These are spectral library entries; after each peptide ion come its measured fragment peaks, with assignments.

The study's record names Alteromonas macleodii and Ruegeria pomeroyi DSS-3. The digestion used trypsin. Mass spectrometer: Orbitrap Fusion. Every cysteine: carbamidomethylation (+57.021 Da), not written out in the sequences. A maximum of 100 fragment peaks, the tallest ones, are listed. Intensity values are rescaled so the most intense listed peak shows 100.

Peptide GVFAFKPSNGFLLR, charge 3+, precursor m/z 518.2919
[157.0970, 16] b2
[157.1331, 1]
[159.0915, 6]
[169.1333, 1]
[170.0597, 1]
[175.1188, 14] y1
[183.1489, 1]
[185.0916, 4] int. PS
[185.1060, 1]
[185.1279, 1]
[187.0861, 24]
[187.1439, 1]
[191.1174, 18] int. FA-CO
[197.1275, 2]
[199.1797, 1]
[200.1398, 1]
[201.1229, 1]
[211.1447, 1]
[213.1023, 1]
[215.1388, 5]
[218.1494, 4]
[219.0924, 1]
[219.1126, 21] int. FA
[219.1476, 2]
[229.1176, 2]
[230.1285, 19]
[231.1506, 4]
[243.1337, 5]
[254.1489, 1]
[255.1478, 2]
[258.1233, 21]
[259.1450, 3]
[271.1752, 3] y2-NH3
[272.1752, 3]
[276.1704, 23] a3
[288.2026, 6] y2
[289.1855, 6]
[298.1750, 1]
[299.0613, 5]
[304.1655, 6] b3
[318.1802, 3] int. VFA
[342.2017, 4]
[344.9764, 1]
[358.1756, 1]
[366.1797, 3] int. FAF
[376.1887, 1]
[388.2322, 2]
[401.2874, 9] y3
[436.2541, 6]
[452.2559, 9] y8++
[474.2584, 2]
[495.8332, 3]
[503.2256, 1] int. PSNGF
[507.2991, 1] y9-H2O++
[507.7928, 4] y9-NH3++
[515.2888, 1]
[516.3021, 12] y9++
[535.3210, 7]
[548.3543, 3] y4
[550.3138, 1]
[551.3196, 1]
[589.8376, 3] y10++
[605.3755, 7] y5
[621.3498, 2]
[622.3611, 4]
[625.3554, 3] y11++
[647.3566, 1]
[664.3674, 9]
[698.8901, 6] y12++
[701.3961, 2]
[702.3976, 2] y6-NH3
[719.4152, 4] y6
[734.4338, 2]
[735.4462, 4]
[777.4503, 20]
[781.4082, 1]
[788.4276, 1]
[806.4492, 7] y7
[848.5034, 1]
[885.4921, 3] y8-H2O
[886.4800, 10] y8-NH3
[903.5032, 100] y8
[1031.5978, 4] y9
[1178.6656, 3] y10
[1179.6448, 1]
Certainty: 99%

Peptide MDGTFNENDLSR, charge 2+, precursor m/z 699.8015
[155.0815, 7]
[158.0928, 8] y1-NH3
[159.0765, 14] int. GT
[159.0919, 8]
[169.0973, 22]
[174.0587, 12]
[175.1188, 48] y1
[185.1646, 53]
[187.0714, 14]
[201.0691, 27]
[203.1179, 5]
[213.1597, 34]
[219.0796, 28] a2
[221.1285, 5]
[228.0977, 15]
[244.0929, 11] int. NE
[247.0743, 51] b2
[256.0903, 20] int. DGT-H2O
[258.1084, 27]
[262.1202, 9] int. FN
[262.1514, 33] y2
[272.1752, 5]
[273.1343, 22]
[274.1035, 19] int. DGT
[282.1823, 10]
[284.1240, 9]
[284.1961, 19]
[288.1354, 8]
[301.1276, 15]
[304.0956, 29] b3
[306.1588, 8]
[314.1175, 11]
[329.1454, 14]
[359.1366, 13]
[369.1231, 12]
[374.2512, 8]
[375.2344, 51] y3
[377.1488, 8] a4
[385.1525, 10]
[387.1334, 26] b4-H2O
[400.1977, 10]
[403.1622, 10]
[405.1428, 14] b4
[416.1782, 12]
[490.2594, 21] y4
[503.2950, 13]
[556.3104, 29]
[559.2772, 8]
[563.2622, 13]
[580.2917, 12]
[587.2808, 8] y5-NH3
[594.7966, 13]
[602.3101, 10]
[604.3065, 55] y5
[618.3201, 13]
[640.2842, 4]
[644.3357, 13]
[650.3255, 7]
[692.3005, 11]
[716.3263, 4] y6-NH3
[733.3453, 51] y6
[747.3560, 26]
[764.3650, 9]
[771.3273, 4]
[791.3713, 8]
[822.3979, 4]
[830.3634, 22] y7-NH3
[841.4549, 10]
[842.3684, 9]
[847.3892, 100] y7
[860.4485, 18]
[878.4015, 24]
[879.4165, 10]
[896.4429, 15]
[905.4280, 7]
[912.4885, 4]
[913.4068, 5]
[931.4796, 23]
[976.4502, 4] y8-H2O
[977.4443, 12]
[991.4948, 18]
[994.4581, 87] y8
[997.4926, 10]
[999.5163, 8]
[1000.4392, 17]
[1046.5093, 29]
[1060.4993, 4]
[1062.5210, 12]
[1071.4774, 8]
[1095.5089, 12] y9
[1097.5382, 7]
[1117.5502, 25]
[1135.5118, 10] y10-NH3
[1146.6040, 6]
[1147.5853, 4]
[1152.5292, 39] y10
[1159.5771, 59]
[1188.5830, 53]
[1250.5409, 11] y11-NH3
[1267.5558, 30] y11
Certainty: 99%

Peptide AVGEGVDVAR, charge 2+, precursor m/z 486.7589
[155.0814, 11]
[156.0751, 2]
[157.0971, 4]
[158.0921, 4] y1-NH3
[159.0764, 7]
[159.1125, 4]
[169.0970, 12]
[171.1127, 31] b2
[173.1284, 7]
[174.0872, 2]
[175.1189, 25] y1
[183.1490, 7]
[184.0717, 2]
[186.1237, 6]
[187.0712, 10]
[187.1076, 4]
[197.0920, 13]
[197.1286, 2]
[200.1027, 15]
[201.1236, 2]
[202.0821, 4]
[211.1440, 2]
[214.1184, 20]
[226.1183, 2]
[228.1340, 10] b3
[229.1308, 5] y2-NH3
[230.1125, 2]
[240.1704, 4]
[243.1328, 3]
[244.0928, 6] int. GEG
[246.1560, 7] y2
[253.0928, 5]
[256.1288, 7]
[266.1120, 2]
[268.1654, 4]
[271.1753, 2]
[272.1239, 5] int. GVD
[283.1401, 13]
[284.1190, 3]
[286.1398, 2] int. VGE
[288.2023, 2]
[301.1506, 8]
[311.2074, 3]
[313.1504, 2]
[315.1666, 3]
[336.1680, 6]
[336.6694, 13]
[337.1831, 5]
[338.1908, 2]
[343.1606, 3] int. VGEG
[345.2241, 29] y3
[353.1431, 2]
[355.1971, 11]
[357.2490, 15]
[366.1771, 2]
[384.1897, 2]
[386.2039, 3]
[392.7014, 3] y8-H2O++
[398.2414, 3]
[414.2715, 22]
[416.2243, 4]
[419.2435, 7]
[421.2436, 2]
[425.2636, 3]
[426.2310, 3]
[427.7400, 2]
[440.1745, 2]
[443.2257, 3] y4-NH3
[456.2334, 4]
[457.2464, 2]
[458.1878, 2]
[460.2515, 18] y4
[491.2224, 2]
[534.2703, 7]
[535.2732, 8]
[536.2693, 4]
[558.3004, 7]
[559.3151, 7] y5
[572.3400, 49]
[616.3405, 46] y6
[671.3225, 5]
[671.4100, 10]
[672.3297, 15]
[673.3248, 7]
[687.3416, 5]
[740.4304, 2]
[745.3823, 9] y7
[758.4398, 37]
[767.3651, 2]
[768.4285, 2]
[771.4006, 4]
[781.4299, 2]
[784.3920, 3] y8-H2O
[785.3843, 5] y8-NH3
[800.4266, 4]
[802.4044, 100] y8
[842.4360, 2]
[854.4742, 3]
[855.4600, 6]
[872.4828, 16]
Certainty: 99%

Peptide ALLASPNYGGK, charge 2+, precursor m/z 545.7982
[155.1178, 2]
[157.0984, 4]
[157.1334, 100] a2
[159.0762, 3] int. AS
[167.0812, 3]
[171.1124, 2]
[173.1284, 8]
[175.1189, 2]
[183.1128, 3]
[184.1071, 3] int. PN-CO
[185.0940, 4]
[185.1283, 96] b2
[199.1804, 7] int. LL-CO
[201.0869, 2]
[201.1232, 5]
[204.1341, 6] y2
[211.1436, 2]
[212.1027, 18] int. PN
[216.1344, 1]
[226.0821, 3]
[226.1178, 1]
[227.1403, 2]
[227.1750, 4] int. LL
[228.1340, 2]
[229.1305, 3]
[230.1135, 1]
[240.1340, 8]
[244.1287, 3] y3-NH3
[250.1185, 2] int. NY-CO
[253.1906, 7]
[254.1499, 3] int. LAS-H2O
[256.1653, 3]
[258.1446, 5]
[261.1555, 19] y3
[272.1603, 6] int. LAS
[276.1548, 2]
[278.1135, 2] int. NY
[280.2017, 1] b3-H2O
[281.1244, 4] int. SPN-H2O
[283.1037, 4]
[298.2122, 26] b3
[299.1354, 4] int. SPN
[301.1140, 5]
[314.1707, 3]
[315.1685, 3]
[318.1606, 6] y6++
[325.1871, 2]
[326.2086, 2]
[329.2176, 3]
[341.2544, 1] a4
[343.1974, 2]
[347.1707, 2]
[347.1924, 2]
[350.1820, 2]
[351.1648, 3]
[352.6714, 7] y7-H2O++
[361.6768, 5] y7++
[368.1923, 2]
[369.1754, 2]
[369.2489, 2] b4
[370.1725, 2] int. ASPN
[375.1658, 9] int. PNY
[382.6716, 2]
[385.2070, 2]
[386.2057, 2]
[388.1916, 2] y8-H2O++
[399.2095, 1]
[415.1585, 1]
[418.2295, 6]
[424.2188, 34] y4
[432.1867, 3] int. PNYG
[434.2027, 5]
[457.2503, 3]
[462.1982, 4] int. SPNY
[472.1814, 2]
[489.2090, 2] int. PNYGG
[505.2432, 2]
[507.2193, 3]
[519.2180, 2]
[521.2338, 4] y5-NH3
[533.2348, 4]
[538.2617, 11] y5
[613.2892, 1]
[617.3048, 5]
[618.2900, 8] y6-NH3
[635.3140, 74] y6
[646.3176, 2]
[660.3563, 4]
[704.3365, 6] y7-H2O
[705.3276, 5]
[722.3456, 61] y7
[731.3918, 8]
[732.4020, 10]
[775.3728, 7] y8-H2O
[793.3829, 59] y8
[887.4824, 3]
[888.4790, 9]
[906.4672, 33] y9
[974.5112, 3]
[975.5170, 7]
Certainty: 99%

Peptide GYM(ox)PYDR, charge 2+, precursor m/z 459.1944
[155.0815, 6]
[157.1084, 2] y1-H2O
[157.1331, 4]
[158.0922, 8] y1-NH3
[169.1332, 6]
[171.1127, 2]
[171.1486, 4]
[173.0919, 5]
[175.0867, 2]
[175.1188, 62] y1
[178.0860, 2]
[185.1283, 2]
[185.1645, 9]
[193.0970, 62] a2
[195.0872, 3]
[197.1283, 5]
[199.1803, 21]
[201.0864, 7]
[201.1234, 3]
[207.1124, 16]
[208.0966, 3]
[213.1596, 3]
[215.1387, 5]
[217.1367, 6]
[221.0916, 23] b2
[223.1069, 5]
[225.1231, 6]
[227.1750, 8]
[230.0806, 4]
[233.0932, 2]
[233.1286, 6]
[235.1063, 4]
[242.1495, 13]
[244.1652, 6]
[245.1304, 2]
[246.1559, 11]
[248.1600, 5]
[261.1229, 4]
[271.1070, 5]
[273.1200, 4] y2-NH3
[275.6344, 4] y4++
[287.1339, 3]
[288.2023, 2]
[289.1614, 6]
[290.1427, 7] y2
[294.6245, 5]
[304.1295, 6] b3-CH4SO
[312.1642, 4]
[317.1532, 25] y5-CH4SO++
[330.1964, 2]
[331.6336, 2]
[341.1930, 4]
[342.1767, 5]
[349.1523, 3] y5++
[350.1161, 2] b3-H2O
[359.2031, 58]
[361.1808, 3]
[368.1247, 4] b3
[376.1495, 3] int. PYD
[381.2242, 5]
[393.1733, 2]
[393.6794, 7]
[399.2359, 2]
[417.2465, 4]
[418.1984, 2]
[427.1943, 15] parent-CH4SO++
[428.1582, 2]
[429.6580, 2]
[453.2078, 6] y3
[474.2261, 3]
[489.2423, 12]
[490.2361, 4]
[533.2344, 9] y4-NH3
[542.7586, 2]
[543.2679, 2]
[550.2616, 100] y4
[552.2773, 7]
[573.2640, 4]
[578.3135, 2]
[605.2697, 4]
[606.2775, 5]
[618.2846, 7]
[633.2966, 24] y5-CH4SO
[665.3517, 4]
[676.3068, 24]
[679.3127, 4]
[680.3236, 6]
[681.3238, 8]
[689.3199, 30]
[697.2949, 12] y5
[706.3531, 6]
[720.3304, 7]
[751.3677, 5]
[752.3786, 12]
[779.4358, 4]
[787.3380, 4]
[788.3516, 2]
[802.4057, 4]
[804.3758, 5]
[897.5535, 6]
Certainty: 99%